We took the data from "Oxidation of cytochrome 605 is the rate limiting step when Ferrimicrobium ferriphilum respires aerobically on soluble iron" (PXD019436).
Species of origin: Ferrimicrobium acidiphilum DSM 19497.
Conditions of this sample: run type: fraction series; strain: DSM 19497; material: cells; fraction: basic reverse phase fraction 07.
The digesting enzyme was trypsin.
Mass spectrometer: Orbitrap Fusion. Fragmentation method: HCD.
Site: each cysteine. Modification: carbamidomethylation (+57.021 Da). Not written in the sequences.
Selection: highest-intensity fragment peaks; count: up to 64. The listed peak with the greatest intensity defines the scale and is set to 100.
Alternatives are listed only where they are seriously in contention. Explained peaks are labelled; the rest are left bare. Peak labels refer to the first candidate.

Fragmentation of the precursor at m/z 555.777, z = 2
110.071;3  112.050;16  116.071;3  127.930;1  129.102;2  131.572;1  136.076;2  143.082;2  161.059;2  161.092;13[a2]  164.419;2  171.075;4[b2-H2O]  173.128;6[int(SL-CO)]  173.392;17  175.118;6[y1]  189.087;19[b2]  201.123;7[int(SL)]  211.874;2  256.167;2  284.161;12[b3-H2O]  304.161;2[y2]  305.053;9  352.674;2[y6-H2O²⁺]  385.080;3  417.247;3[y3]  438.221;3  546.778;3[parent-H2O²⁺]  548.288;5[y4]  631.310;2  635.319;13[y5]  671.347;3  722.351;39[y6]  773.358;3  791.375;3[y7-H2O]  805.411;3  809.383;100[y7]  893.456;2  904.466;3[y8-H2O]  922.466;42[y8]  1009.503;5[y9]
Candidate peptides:
1. TSLSSSMLER, 0.99
Modified residues: none
Monoisotopic mass: 1109.5387 Da
Explained intensity: 78%
Bond coverage: 9 of 9
Protein's organism: Ferrimicrobium acidiphilum
Residues the ladder does not order: none